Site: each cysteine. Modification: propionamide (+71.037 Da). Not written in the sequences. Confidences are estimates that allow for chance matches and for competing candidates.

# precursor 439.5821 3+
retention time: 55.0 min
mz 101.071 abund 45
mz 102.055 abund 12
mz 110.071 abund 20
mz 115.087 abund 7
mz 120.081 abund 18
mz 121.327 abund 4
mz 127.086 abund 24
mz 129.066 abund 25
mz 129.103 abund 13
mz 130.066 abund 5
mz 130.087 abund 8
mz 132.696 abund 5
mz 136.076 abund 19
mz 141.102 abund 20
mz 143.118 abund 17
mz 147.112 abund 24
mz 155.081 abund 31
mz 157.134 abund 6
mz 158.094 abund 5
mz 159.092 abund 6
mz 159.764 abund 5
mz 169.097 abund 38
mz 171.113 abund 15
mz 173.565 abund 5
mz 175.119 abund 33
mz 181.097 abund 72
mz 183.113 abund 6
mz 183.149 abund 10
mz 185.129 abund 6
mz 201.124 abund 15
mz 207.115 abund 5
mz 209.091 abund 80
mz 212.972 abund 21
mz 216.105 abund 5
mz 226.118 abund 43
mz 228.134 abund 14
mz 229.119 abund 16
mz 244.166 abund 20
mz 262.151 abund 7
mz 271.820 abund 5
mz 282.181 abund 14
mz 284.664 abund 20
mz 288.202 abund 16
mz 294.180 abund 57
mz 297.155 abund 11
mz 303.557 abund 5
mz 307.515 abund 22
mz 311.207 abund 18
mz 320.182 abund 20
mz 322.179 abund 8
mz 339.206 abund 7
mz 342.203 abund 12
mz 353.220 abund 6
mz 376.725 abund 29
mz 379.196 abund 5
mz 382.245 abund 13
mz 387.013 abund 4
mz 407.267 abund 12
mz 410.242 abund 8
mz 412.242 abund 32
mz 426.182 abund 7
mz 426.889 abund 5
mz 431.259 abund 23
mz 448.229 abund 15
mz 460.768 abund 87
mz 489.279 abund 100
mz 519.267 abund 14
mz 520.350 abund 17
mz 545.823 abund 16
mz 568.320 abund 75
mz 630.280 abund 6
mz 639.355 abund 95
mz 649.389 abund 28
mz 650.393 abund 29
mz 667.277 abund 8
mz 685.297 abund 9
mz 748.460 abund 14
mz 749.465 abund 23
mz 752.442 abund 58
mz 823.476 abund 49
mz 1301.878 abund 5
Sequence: EPLGPALAHE[Methyl]LR
Confidence: high, 90%
Alternatives: none
PTMs: methylation on E10
Formula: C59H97N17O17
Calculated mass: 1315.7248 Da
Bonds covered: 10 of 11
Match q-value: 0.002
Protein: Methanethiol oxidase (SELENBP1, Q2KJ32)
Residues: 449-460
Species: Bos taurus
Residues the ladder does not order: E1-P2
Peak identities:
* 175.119 = y1
* 288.202 = y2
* 431.259 = y3
* 568.320 = y4
* 284.664 = y4^2
* 639.355 = y5
* 320.182 = y5^2
* 752.442 = y6
* 376.725 = y6^2
* 823.476 = y7
* 412.242 = y7^2
* 460.768 = y8^2
* 489.279 = y9^2
* 545.823 = y10^2
* 158.094 = y1-17
* 209.091 = b2-18
* 322.179 = b3-18
* 379.196 = b4-18
* 102.055 = a1
* 127.086 = internal-GP-28
* 141.102 = internal-PA-28
* 143.118 = internal-LG-28
* 155.081 = internal-GP
* 157.134 = internal-AL-28
* 169.097 = internal-PA
* 171.113 = internal-LG
* 185.129 = internal-AL
* 226.118 = internal-GPA
* 282.181 = internal-PAL
* 353.220 = internal-PALA
* 110.071 = imm(H)

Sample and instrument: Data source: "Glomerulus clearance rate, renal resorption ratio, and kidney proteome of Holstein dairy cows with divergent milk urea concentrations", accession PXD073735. The analysed material came from Bos taurus. Sample conditions: strain: German Holstein; material: kidney cortex and medulla; medium: total mixed ration, 15% crude protein. The protein sample was treated with trypsin for digestion. Spectra were acquired on Q Exactive HF.